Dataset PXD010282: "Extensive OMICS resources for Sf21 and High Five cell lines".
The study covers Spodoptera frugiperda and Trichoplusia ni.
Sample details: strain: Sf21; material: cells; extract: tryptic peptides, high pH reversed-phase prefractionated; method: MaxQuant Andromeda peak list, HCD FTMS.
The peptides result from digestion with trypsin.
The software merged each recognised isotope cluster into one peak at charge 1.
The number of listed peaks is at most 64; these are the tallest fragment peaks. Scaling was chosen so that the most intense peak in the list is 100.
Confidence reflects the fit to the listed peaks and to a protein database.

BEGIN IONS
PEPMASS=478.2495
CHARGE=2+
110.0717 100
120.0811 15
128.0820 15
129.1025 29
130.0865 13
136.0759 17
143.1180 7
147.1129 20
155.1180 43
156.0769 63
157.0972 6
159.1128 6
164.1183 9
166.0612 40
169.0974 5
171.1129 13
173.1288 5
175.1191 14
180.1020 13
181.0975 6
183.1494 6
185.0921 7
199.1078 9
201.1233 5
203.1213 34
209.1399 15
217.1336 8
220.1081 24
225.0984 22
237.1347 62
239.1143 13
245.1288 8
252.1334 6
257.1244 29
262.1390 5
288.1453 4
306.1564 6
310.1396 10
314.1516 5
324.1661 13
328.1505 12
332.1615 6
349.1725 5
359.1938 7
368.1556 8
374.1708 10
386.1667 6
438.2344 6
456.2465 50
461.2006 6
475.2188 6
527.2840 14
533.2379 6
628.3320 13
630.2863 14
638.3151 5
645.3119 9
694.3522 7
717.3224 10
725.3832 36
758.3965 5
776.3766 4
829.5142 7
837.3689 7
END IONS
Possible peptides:
#1 VMPTAPPDK (0.99)
Modifications: none | Formula: C42H70N10O13S | Calculated mass: 954.4845 Da | Error: -0.0 ppm | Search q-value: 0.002 | Stretches of unproven order: V1-M2
Assignments:
  456.2465 y4
  725.3832 y7
  203.1213 a2
  129.1025 y1-H2O
  147.1129 y1
  527.2840 y5
  130.0865 y1-NH3
  628.3320 y6
  310.1396 int. PPD
  359.1938 y3
  306.1564 y6-NH3++
  438.2344 y4-H2O
  262.1390 y2